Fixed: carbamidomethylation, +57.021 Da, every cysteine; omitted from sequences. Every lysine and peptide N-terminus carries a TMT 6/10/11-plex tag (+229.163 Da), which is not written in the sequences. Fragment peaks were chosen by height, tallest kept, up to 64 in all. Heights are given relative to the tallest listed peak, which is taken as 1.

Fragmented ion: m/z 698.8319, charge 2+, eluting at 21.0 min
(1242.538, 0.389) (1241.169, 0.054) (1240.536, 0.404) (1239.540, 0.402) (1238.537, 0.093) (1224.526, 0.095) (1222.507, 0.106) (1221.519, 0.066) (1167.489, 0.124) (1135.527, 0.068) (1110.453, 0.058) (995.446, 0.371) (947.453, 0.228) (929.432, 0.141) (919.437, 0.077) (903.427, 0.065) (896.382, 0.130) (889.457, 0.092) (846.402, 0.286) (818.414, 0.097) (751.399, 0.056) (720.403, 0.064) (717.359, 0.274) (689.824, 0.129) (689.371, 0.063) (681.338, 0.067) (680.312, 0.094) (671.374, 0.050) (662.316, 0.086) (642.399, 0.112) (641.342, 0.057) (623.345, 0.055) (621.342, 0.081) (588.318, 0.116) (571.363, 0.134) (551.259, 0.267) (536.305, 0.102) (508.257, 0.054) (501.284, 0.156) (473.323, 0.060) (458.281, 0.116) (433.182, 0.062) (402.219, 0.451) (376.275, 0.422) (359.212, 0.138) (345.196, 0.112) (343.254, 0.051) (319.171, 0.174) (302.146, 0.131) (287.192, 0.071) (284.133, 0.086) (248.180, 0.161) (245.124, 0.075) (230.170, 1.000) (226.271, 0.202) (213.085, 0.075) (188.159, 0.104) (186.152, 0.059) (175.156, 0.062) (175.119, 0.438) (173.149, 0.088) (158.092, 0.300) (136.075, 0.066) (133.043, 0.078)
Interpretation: GDVSEETMGSR
Match confidence: secure
Modified residues: only the fixed ones; Molecular formula: C52[13C]4H94N15[15N]O23S; Theoretical neutral mass: 1395.6503 Da; Error: -0.8 ppm; Protein match: ATP-dependent RNA helicase DDX18 (DDX18, Q9NVP1); Position in protein: 41-51; Observed mass: 1395.649 Da; Specificity: one end was not made by the enzyme; Order taken from the database: none
Fragment matches:
  158.092 y(1)-NH3
  175.119 y(1)
  230.170 whole tag
  245.124 y(2)-NH3
  287.192 b(1)
  302.146 y(3)-NH3
  319.171 y(3)
  402.219 b(2)
  433.182 y(4)-NH3
  501.284 b(3)
  551.259 y(5)
  588.318 b(4)
  680.312 y(6)
  689.824 precursor-H2O²⁺
  717.359 b(5)
  846.402 b(6)
  896.382 y(8)
  929.432 b(7)-H2O
  947.453 b(7)
  995.446 y(9)
  1110.453 y(10)
  1135.527 b(9)

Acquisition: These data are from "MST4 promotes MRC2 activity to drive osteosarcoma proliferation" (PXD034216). The biological source of the sample is Homo sapiens. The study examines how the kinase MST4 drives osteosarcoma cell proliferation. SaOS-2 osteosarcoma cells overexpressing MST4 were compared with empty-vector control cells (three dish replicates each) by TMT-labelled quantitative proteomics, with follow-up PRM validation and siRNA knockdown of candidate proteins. The sample: strain: SaOS-2; material: osteosarcoma cells; tmt mix: MST4 overexpression and empty vector control, three replicates each. The proteins were cleaved with trypsin. Spectra were acquired by HCD fragmentation; the instrument was Orbitrap Fusion.